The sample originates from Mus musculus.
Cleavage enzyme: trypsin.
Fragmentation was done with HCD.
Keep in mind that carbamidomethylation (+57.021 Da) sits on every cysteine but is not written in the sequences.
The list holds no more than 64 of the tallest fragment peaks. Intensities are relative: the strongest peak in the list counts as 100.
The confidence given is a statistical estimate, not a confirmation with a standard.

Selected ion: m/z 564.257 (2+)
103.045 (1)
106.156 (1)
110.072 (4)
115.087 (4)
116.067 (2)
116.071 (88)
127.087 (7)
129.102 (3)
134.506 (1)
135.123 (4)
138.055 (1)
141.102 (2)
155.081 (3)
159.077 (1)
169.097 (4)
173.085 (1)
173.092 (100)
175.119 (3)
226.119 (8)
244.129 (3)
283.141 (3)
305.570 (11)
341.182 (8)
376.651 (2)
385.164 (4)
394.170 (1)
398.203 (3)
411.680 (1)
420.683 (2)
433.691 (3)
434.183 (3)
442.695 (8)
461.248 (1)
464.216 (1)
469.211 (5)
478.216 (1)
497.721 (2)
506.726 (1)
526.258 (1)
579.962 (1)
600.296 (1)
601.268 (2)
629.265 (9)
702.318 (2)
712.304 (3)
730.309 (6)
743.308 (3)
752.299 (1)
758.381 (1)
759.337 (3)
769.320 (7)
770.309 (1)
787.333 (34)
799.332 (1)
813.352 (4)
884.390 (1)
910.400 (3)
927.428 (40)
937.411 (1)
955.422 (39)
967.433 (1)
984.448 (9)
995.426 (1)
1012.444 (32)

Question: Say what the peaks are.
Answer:
  116.071 y_1
  173.092 y_2
  244.129 y_3
  341.182 y_4
  398.203 y_5
  629.265 b_6
  730.309 b_7
  787.333 b_8
  394.170 b_8^2
  884.390 b_9
  442.695 b_9^2
  955.422 b_10
  478.216 b_10^2
  1012.444 b_11
  506.726 b_11^2
  155.081 y_2-H2O
  226.119 y_3-H2O
  712.304 b_7-H2O
  769.320 b_8-H2O
  770.309 b_8-NH3
  385.164 b_8-H2O^2
  433.691 b_9-H2O^2
  434.183 b_9-NH3^2
  937.411 b_10-H2O
  469.211 b_10-H2O^2
  995.426 b_11-NH3
  497.721 b_11-H2O^2
  601.268 a_6
  702.318 a_7
  759.337 a_8
  927.428 a_10
  984.448 a_11
  141.102 int(PA-CO)
  159.077 int(TG)
  169.097 int(PA)
  283.141 int(GPAG)

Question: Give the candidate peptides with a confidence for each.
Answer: {"NGDRGETGPAGP": "firm, 99%"}

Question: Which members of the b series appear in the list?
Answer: b6, b7, b8, b9, b10 and b11.

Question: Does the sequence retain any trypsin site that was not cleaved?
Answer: 1, namely after R4.

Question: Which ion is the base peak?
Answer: The identity of the m/z 173.092 peak is y_2: the last 2 residues (GP), charge 1+.